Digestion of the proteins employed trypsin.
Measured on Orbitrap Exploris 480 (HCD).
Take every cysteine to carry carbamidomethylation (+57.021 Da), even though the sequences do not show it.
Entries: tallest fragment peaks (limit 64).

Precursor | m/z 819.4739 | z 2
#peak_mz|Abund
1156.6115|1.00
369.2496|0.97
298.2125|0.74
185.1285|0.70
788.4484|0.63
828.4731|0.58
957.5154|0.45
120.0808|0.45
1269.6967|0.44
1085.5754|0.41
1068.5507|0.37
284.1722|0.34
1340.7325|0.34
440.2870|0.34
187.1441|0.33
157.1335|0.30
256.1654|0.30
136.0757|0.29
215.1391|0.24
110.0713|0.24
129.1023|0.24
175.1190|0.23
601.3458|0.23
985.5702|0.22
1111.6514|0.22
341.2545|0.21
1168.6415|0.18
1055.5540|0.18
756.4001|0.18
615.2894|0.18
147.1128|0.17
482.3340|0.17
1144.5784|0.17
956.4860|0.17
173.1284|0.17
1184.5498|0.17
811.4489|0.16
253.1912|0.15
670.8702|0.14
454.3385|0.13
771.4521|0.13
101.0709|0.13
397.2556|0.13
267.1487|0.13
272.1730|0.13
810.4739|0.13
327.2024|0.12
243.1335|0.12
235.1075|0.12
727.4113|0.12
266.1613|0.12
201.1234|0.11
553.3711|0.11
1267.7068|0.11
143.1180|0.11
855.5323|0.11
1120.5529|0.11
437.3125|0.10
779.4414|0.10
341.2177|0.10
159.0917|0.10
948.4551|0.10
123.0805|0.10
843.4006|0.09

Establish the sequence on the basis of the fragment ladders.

Precursor m/z 819.4739 at 2+ works out to 1636.933 Da neutral mass.

y fragments, read from the C-terminus, starting with one water and one proton (19.018):
y1 147.1128: +128.0950 = K
y2 284.1722: +137.0594 = H
y3 397.2556: +113.0834 = L/I
y5 601.3458: +204.0902 = a gap, perhaps F + G
y7 771.4521: +170.1063 = a gap, perhaps A + V, or G + L/I
y8 828.4731: +57.0210 = G
y9 957.5154: +129.0423 = E
y10 1085.5754: +128.0600 = Q
y11 1156.6115: +71.0361 = A
y12 1269.6967: +113.0852 = L/I
y13 1340.7325: +71.0358 = A
From the last y ion up to MH+: 297.21 = a stretch of undetermined residues

b fragments, read from the N-terminus, starting with one proton (1.007):
b2 185.1285: +184.1212 = a gap, perhaps A + L/I
b3 298.2125: +113.0840 = L/I
b4 369.2496: +71.0371 = A
b5 482.3340: +113.0844 = L/I
b6 553.3711: +71.0371 = A
b8 810.4739: +257.1028 = a gap, perhaps A + W, or C(+57.02) + P, or E + Q

Combined: [gap 184.1212]LALAQEG[gap 170.1063][gap 204.0902]LHK. These steps give only the mass of each gap. Any L could be I.

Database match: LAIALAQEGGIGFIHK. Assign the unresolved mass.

184.1212 = LA (calculated 184.121)
170.1063 = GI (calculated 170.106)
204.0902 = GF (calculated 204.090)
The whole peptide comes to 1636.930 Da, against 1636.933 measured.

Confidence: 99%
Peak assignments: 101.07 -> immonium Q | 110.07 -> immonium H | 120.08 -> immonium F | 129.10 -> y1-H2O | 147.11 -> y1 | 157.13 -> a2 | 185.13 -> b2 | 256.17 -> internal AIA | 266.16 -> y2-H2O | 267.15 -> y2-NH3 | 284.17 -> y2 | 298.21 -> b3 | 341.25 -> a4 | 369.25 -> b4 | 397.26 -> y3 | 454.34 -> a5 | 482.33 -> b5 | 553.37 -> b6 | 601.35 -> y5 | 670.87 -> y13++ | 727.41 -> y14++ | 771.45 -> y7 | 810.47 -> b8 | 811.45 -> y8-NH3 | 828.47 -> y8 | 957.52 -> y9 | 1068.55 -> y10-NH3 | 1085.58 -> y10 | 1156.61 -> y11 | 1269.70 -> y12 | 1340.73 -> y13